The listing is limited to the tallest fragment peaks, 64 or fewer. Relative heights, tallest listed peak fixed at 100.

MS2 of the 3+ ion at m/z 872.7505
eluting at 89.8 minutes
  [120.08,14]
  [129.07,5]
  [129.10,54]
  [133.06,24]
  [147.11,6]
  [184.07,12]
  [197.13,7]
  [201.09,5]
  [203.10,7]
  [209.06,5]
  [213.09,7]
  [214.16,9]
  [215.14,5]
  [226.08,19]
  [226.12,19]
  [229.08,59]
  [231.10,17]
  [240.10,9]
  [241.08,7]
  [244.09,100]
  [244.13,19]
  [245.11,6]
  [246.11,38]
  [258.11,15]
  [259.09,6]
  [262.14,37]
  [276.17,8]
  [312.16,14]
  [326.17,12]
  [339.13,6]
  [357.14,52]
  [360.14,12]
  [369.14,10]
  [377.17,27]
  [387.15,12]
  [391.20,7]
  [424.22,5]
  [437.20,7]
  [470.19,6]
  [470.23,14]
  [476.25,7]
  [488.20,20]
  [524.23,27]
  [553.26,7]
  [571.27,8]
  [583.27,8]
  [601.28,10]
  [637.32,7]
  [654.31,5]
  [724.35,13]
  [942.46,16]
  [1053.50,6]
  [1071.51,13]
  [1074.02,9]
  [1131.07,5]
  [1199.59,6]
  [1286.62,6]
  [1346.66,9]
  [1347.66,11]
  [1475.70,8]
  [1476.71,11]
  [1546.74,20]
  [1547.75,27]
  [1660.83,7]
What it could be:
1. (+42.01)-ADQLTEEQIAEFKEAFSLFDKD (99%)
Modifications: acetylation on the N-terminus | Error: +0.7 ppm | Intensity explained: 71% | Bond coverage: 15 of 21 | Neutral mass: 2615.230 Da
Fragment annotation:
  [120.08,14] "immonium F"
  [129.07,5] "n/a"
  [129.10,54] "n/a"
  [133.06,24] "n/a"
  [147.11,6] "n/a"
  [184.07,12] "n/a"
  [197.13,7] "LT-18 internal"
  [201.09,5] "a2"
  [203.10,7] "TE-28 internal"
  [209.06,5] "n/a"
  [213.09,7] "TE-18 internal"
  [214.16,9] "n/a"
  [215.14,5] "LT internal"
  [226.08,19] "n/a"
  [226.12,19] "n/a"
  [229.08,59] "b2"
  [231.10,17] "TE internal"
  [240.10,9] "EQ-18 internal"
  [241.08,7] "EE-18 internal"
  [244.09,100] "DQ internal"
  [244.13,19] "y2-18"
  [245.11,6] "y2-17"
  [246.11,38] "n/a"
  [258.11,15] "EQ internal"
  [259.09,6] "EE internal"
  [262.14,37] "y2"
  [276.17,8] "FK internal"
  [312.16,14] "n/a"
  [326.17,12] "n/a"
  [339.13,6] "b3-18"
  [357.14,52] "b3"
  [360.14,12] "y3-17"
  [369.14,10] "EEQ-18 internal"
  [377.17,27] "y3"
  [387.15,12] "EEQ internal"
  [391.20,7] "FDK internal"
  [424.22,5] "n/a"
  [437.20,7] "n/a"
  [470.19,6] "n/a"
  [470.23,14] "b4"
  [476.25,7] "AEFK internal"
  [488.20,20] "TEEQ internal"
  [524.23,27] "y4"
  [553.26,7] "b5-18"
  [571.27,8] "b5"
  [583.27,8] "n/a"
  [601.28,10] "n/a"
  [637.32,7] "y5"
  [654.31,5] "n/a"
  [724.35,13] "y6"
  [942.46,16] "y8"
  [1053.50,6] "y9-18"
  [1071.51,13] "y9"
  [1074.02,9] "y18^2"
  [1131.07,5] "n/a"
  [1199.59,6] "y10"
  [1286.62,6] "n/a"
  [1346.66,9] "y11"
  [1347.66,11] "y11 13C"
  [1475.70,8] "y12"
  [1476.71,11] "y12 13C"
  [1546.74,20] "y13"
  [1547.75,27] "y13 13C"
  [1660.83,7] "n/a"

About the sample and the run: In terms of species, the sample is from Homo sapiens. Conditions of this sample: clinical group: histologically normal; time: fetal; material: liver; extract: basic reversed-phase peptide fractionation; method: basic reversed-phase fractionation, LTQ Orbitrap Elite; fraction: 23. Method used for fragmentation: HCD.